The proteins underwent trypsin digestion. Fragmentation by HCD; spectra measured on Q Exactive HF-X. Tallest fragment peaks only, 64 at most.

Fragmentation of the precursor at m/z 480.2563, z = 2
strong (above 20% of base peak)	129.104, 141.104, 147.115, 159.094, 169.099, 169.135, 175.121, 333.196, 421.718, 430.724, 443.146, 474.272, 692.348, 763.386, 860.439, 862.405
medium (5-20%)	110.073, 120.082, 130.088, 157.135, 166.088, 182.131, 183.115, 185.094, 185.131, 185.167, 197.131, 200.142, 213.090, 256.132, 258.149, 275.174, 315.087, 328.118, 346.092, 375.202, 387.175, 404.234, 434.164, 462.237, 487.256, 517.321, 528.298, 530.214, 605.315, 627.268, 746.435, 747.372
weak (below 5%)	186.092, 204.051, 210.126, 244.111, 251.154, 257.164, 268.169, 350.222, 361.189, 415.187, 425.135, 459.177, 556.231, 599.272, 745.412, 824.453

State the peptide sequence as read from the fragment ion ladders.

Charge 2+ and m/z 480.2563 put the neutral mass of the precursor at 958.498 Da.

y ladder as read from the C-terminus, with water plus a proton (19.018) as the base:
y1 175.121: +156.103 = R
y3 375.202: +200.081 = tentatively A + E, or C + P, order unknown
y4 474.272: +99.070 = V
y5 605.315: +131.043 = M
y6 692.348: +87.033 = S
y7 763.386: +71.038 = A
y8 860.439: +97.053 = P
The gap from the last y ion to the whole peptide (MH+) is 99.07, which corresponds to V

Here is the b series, read from the N-terminus and starting from a proton (1.007):
b2 197.131: +196.124 = tentatively P + V, order unknown
b3 268.169: +71.038 = A

From these steps alone: VPASMV(200.081 Da)R.

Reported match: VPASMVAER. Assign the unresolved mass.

Gap 200.081 -> AE (200.080)
Calculated mass 958.491 Da; observed 958.498 Da.

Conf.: 0.99
What each peak is:
  141.10 internal PA-28
  169.10 internal PA
  169.14 a2
  175.12 y1
  197.13 b2
  256.13 internal PAS
  268.17 b3
  375.20 y3
  387.18 internal PASM
  421.72 y8-18^2+
  430.72 y8^2+
  474.27 y4
  605.32 y5
  692.35 y6
  763.39 y7
  860.44 y8